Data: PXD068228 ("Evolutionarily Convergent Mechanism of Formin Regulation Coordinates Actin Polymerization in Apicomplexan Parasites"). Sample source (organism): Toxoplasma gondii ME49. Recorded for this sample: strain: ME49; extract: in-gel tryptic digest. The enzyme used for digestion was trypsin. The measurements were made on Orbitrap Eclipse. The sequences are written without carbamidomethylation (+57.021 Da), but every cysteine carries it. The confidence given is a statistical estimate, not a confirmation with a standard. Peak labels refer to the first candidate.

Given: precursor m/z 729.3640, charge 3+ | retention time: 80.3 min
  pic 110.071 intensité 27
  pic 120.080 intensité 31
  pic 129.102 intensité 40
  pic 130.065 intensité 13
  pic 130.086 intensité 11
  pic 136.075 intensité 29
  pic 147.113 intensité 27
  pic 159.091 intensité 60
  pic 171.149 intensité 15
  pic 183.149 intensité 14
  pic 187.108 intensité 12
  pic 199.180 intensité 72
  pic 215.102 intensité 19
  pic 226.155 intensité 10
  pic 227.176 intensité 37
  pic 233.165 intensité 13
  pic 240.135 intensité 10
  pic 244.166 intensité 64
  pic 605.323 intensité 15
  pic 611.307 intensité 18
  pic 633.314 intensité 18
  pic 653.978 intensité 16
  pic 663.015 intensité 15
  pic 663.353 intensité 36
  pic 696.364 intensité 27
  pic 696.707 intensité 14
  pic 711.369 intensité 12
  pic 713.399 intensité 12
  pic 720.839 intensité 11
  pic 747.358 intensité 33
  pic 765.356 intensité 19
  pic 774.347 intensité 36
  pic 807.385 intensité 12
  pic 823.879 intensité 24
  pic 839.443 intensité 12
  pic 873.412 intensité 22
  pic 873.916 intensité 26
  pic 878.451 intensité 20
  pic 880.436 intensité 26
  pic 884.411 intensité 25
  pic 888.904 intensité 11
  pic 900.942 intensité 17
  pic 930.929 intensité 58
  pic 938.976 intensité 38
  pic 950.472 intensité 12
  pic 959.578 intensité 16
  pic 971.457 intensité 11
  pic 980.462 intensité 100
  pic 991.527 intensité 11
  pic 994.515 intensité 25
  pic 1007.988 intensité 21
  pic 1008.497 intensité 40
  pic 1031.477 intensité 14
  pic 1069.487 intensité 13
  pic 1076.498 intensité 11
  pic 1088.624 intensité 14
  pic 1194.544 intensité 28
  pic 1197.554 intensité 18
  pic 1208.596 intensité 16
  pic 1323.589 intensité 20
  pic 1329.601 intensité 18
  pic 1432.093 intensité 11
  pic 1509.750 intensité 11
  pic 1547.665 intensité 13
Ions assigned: 633.314 y5 | 747.358 y6 +N | 884.411 y7 +H | 1031.477 y8 +F | 1194.544 y9 +Y | 1323.589 y10 +E | 1547.665 y12 +SH | 774.347 y12^2 | 823.879 y13^2 +V | 873.412 y14^2 +V | 930.929 y15^2 +D | 980.462 y16^2 +V | 653.978 y16^3 | 227.176 b2 +LI | 971.457 y16-H2O^2 | 711.369 b12-H2O^2 | 199.180 a2 | 187.108 int(VS) | 215.102 int(VD) | 110.071 Imm-H | 120.080 Imm-F | 136.075 Imm-Y | 159.091 Imm-W | 873.916 y14^2 iso1
Matches:
- LIVDVVSHEYFHNWTGNR, probability 0.99
Precursor mass error: -0.1 ppm | Matched intensity: 49% | Bonds covered: 11 of 17 | Species: Toxoplasma gondii | Measured neutral mass: 2185.070 Da